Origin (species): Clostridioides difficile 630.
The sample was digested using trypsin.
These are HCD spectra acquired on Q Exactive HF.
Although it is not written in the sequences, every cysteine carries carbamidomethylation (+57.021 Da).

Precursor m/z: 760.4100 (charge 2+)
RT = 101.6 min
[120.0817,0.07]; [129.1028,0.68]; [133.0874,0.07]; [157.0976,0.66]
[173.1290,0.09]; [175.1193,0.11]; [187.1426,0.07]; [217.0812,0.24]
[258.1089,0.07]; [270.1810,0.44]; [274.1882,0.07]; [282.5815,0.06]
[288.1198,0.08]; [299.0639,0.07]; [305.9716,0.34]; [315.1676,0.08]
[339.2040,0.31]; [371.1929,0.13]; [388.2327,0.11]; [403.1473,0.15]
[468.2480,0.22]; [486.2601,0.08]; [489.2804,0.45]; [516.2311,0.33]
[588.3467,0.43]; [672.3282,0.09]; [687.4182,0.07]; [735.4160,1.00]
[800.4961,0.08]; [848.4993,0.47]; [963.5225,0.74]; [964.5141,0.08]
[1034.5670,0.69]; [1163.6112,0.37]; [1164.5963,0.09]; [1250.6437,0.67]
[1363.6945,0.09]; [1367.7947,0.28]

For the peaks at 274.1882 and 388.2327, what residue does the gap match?
The residue mass of asparagine (N) is 114.0429, which matches the gap of 114.0445.

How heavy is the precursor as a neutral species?
1518.805 Da, found by subtracting 1.00728 from the m/z and multiplying the difference by 2.

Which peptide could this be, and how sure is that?
[+43.0058]-LLSEADIFVTNVR
Confidence: good

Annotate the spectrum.
120.0817 (Imm-F); 129.1028 (a(1)); 157.0976 (b(1)); 175.1193 (y(1)); 217.0812 (internal SE); 270.1810 (b(2)); 274.1882 (y(2)); 288.1198 (internal SEA); 315.1676 (internal VTN); 339.2040 (b(3)-H2O); 388.2327 (y(3)); 403.1473 (internal SEAD); 468.2480 (b(4)-H2O); 486.2601 (b(4)); 489.2804 (y(4)); 588.3467 (y(5)); 672.3282 (b(6)); 735.4160 (y(6)); 848.4993 (y(7)); 963.5225 (y(8)); 1034.5670 (y(9)); 1163.6112 (y(10)); 1250.6437 (y(11))

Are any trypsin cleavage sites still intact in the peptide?
No, none.

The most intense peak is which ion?
The ion y(6) gives the peak at m/z 735.4160; it corresponds to the last 6 residues (FVTNVR), charge 1+.

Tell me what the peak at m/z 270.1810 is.
Identity of m/z 270.1810: b(2) - the first 2 residues (LL), charge 1+.

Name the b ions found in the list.
b1, b2, b4 and b6.